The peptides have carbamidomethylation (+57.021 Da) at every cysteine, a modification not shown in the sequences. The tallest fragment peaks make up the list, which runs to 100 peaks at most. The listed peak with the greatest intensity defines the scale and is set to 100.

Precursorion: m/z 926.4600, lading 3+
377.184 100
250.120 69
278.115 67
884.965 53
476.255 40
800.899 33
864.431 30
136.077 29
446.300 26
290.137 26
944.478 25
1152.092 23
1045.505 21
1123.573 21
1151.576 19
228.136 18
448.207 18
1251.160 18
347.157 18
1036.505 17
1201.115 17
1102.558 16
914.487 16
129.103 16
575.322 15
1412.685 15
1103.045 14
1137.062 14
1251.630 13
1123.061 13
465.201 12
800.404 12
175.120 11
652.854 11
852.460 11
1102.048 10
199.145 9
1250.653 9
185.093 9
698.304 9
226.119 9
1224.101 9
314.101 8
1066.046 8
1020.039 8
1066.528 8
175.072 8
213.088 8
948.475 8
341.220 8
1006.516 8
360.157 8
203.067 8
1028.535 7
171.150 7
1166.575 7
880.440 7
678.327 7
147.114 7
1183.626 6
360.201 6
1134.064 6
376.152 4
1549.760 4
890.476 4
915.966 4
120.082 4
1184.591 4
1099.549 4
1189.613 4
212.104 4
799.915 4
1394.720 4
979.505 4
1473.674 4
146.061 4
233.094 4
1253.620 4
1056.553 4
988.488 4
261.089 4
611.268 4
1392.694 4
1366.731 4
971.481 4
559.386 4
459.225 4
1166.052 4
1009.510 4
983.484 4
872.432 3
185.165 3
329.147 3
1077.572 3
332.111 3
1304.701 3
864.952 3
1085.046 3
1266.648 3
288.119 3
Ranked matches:
#1 NYVVVLSDGPALHPAHAPQISYTGPSS, probability 90%
Theoretical neutral mass: 2776.3820 Da
Species: Homo sapiens
Precursor neutral mass: 2776.358 Da
Residues the ladder does not order: N1-Y2, S7-D8, P10-L12, P14-A17, P18-I20, P25-S27
Interpreted peaks:
imm Y	136.077
VV-CO internal	171.150
y2-H2O	175.072
PS internal	185.093
VV internal	199.145
SD internal	203.067
PQ internal	226.119
a2	250.120
b2-NH3	261.089
b2	278.115
y3	290.137
y4-H2O	329.147
y4	347.157
b3-NH3	360.157
b3	377.184
y5	448.207
b4-NH3	459.225
b4	476.255
b5	575.322
y6	611.268
y7	698.304
b8	890.476
y18^2	915.966
y19^2	944.478
y10	1036.505
y21^2	1045.505
y22^2	1102.048
y22^2 isotope	1102.558
y23^2	1151.576
y24^2	1201.115
y25^2	1250.653
y25^2 isotope	1251.160
y14	1412.685
y15	1549.760

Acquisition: In terms of species, the sample is from Homo sapiens. These are HCD spectra.